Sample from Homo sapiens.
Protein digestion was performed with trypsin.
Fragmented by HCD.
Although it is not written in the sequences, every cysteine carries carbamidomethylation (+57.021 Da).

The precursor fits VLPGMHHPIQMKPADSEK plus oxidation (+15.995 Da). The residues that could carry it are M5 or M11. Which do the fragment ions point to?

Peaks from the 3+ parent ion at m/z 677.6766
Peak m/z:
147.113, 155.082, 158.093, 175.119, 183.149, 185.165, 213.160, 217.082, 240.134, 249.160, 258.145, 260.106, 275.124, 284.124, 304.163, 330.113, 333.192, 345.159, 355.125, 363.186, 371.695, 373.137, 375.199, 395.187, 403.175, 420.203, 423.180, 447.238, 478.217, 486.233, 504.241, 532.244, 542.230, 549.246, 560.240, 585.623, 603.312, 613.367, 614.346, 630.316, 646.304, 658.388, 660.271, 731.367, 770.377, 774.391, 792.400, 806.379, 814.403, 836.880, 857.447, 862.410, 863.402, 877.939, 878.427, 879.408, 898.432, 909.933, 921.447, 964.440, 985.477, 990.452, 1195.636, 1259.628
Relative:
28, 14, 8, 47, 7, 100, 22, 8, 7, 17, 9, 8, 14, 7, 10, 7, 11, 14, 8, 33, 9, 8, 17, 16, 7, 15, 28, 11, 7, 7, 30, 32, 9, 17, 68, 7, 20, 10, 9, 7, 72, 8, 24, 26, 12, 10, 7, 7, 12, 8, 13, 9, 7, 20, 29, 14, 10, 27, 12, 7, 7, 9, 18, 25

y11(2+) at 630.316, y8 at 921.447 and y11 at 1259.628 will fit M11 but will not fit M5. Position of the modification: M11. Written out: VLPGMHHPIQM(+15.99)KPADSEK.

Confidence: 0.99
Interpreted peaks: a2 185.165, y6 646.304, internal-PGMHH 560.240, y3 363.186, b16(2+) 878.427, y1 147.113, internal-PGMH 423.180, y16(2+) 909.933, y11 1259.628, b2 213.160, y16-64(2+) 877.939, y11-64 1195.636, y5 549.246, y5(2+) 275.124, y8 921.447, y7 774.391, y2-18 258.145, y11(2+) 630.316, internal-PAD 284.124, y4 478.217